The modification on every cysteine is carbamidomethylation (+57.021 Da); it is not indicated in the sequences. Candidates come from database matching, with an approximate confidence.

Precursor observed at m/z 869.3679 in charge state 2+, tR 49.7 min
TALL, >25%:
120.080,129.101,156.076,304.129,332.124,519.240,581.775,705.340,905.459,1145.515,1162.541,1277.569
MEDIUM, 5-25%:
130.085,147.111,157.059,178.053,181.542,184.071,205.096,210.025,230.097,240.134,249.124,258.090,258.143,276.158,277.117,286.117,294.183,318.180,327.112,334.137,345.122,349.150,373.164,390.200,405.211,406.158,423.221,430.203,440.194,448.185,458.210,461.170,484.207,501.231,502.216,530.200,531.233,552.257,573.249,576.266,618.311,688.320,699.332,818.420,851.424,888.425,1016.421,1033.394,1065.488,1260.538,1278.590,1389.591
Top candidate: unidentified

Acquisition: Species sampled: Homo sapiens. Digestion protease: trypsin. Instrument: Orbitrap Eclipse; fragmentation: HCD.